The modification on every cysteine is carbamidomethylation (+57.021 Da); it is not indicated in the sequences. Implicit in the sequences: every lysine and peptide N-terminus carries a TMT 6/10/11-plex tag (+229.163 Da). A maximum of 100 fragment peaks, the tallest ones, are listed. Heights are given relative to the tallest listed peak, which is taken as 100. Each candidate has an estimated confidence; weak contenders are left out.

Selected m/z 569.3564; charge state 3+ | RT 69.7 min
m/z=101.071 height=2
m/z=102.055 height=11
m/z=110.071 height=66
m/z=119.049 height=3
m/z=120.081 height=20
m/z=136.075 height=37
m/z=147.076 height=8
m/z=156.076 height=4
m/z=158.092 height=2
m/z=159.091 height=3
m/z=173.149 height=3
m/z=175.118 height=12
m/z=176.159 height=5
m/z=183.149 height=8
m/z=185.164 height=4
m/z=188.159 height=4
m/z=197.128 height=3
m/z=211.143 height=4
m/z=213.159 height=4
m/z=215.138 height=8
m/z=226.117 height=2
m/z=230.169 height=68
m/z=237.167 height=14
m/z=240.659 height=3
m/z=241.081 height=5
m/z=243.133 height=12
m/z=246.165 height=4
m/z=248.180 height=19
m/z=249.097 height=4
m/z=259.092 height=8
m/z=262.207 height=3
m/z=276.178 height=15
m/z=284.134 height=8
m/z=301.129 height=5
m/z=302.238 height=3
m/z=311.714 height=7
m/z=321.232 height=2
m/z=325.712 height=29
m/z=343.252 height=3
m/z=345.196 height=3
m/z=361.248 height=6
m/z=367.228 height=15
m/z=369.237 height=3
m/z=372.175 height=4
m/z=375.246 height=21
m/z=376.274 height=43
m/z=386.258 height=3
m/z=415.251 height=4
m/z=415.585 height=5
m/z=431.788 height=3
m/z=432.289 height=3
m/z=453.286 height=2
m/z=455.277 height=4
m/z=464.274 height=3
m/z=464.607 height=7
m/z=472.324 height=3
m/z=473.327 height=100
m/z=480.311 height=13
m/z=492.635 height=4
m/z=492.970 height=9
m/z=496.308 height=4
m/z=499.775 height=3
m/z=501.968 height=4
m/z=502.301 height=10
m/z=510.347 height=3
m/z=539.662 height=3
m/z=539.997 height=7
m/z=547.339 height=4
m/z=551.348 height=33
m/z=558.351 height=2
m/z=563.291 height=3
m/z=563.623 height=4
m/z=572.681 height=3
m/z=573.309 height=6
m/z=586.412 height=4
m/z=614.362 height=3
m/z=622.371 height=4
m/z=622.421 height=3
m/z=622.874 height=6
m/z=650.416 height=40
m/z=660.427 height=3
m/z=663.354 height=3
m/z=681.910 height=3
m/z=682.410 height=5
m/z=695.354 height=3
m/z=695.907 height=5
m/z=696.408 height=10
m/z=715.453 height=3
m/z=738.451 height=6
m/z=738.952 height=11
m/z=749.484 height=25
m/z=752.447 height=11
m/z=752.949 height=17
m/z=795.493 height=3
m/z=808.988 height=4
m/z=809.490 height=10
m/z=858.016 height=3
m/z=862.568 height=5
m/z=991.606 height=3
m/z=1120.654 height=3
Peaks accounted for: 102.055 -> E immonium, 110.071 -> H immonium, 183.149 -> int(IP-CO), 185.164 -> int(VL-CO), 211.143 -> int(IP), 213.159 -> int(VL), 215.138 -> int(LE-CO), 230.169 -> tag ion, 237.167 -> y2(2+), 240.659 -> b2(2+), 241.081 -> int(EE-H2O), 243.133 -> int(LE), 259.092 -> int(EE), 276.178 -> b3(2+), 325.712 -> b4(2+), 367.228 -> b1, 372.175 -> int(LEE), 375.246 -> b5(2+), 376.274 -> y1, 431.788 -> b6(2+), 432.289 -> b6(2+) iso1, 473.327 -> y2, 480.311 -> b2, 496.308 -> b7(2+), 551.348 -> b3, 586.412 -> y3, 622.421 -> a4, 650.416 -> b4, 715.453 -> y4, 749.484 -> b5, 862.568 -> b6, 991.606 -> b7, 1120.654 -> b8
Rank 1: HIAVVLEEIPK - 0.99
Molecular formula: C74[13C]8H138N16[15N]2O20
Bonds covered: 10 of 10
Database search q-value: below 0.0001
Species: Mus musculus

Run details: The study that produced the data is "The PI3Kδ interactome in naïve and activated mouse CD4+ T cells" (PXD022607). Organism(s): Mus musculus. Sample conditions: material: CD4+ T cell blasts; extract: streptavidin affinity purification; mixed: p110δ-AviTag vs control pull-down, unstimulated vs TCR-stimulated. Digestion: trypsin. Spectra from Q Exactive Plus, fragmentation method HCD.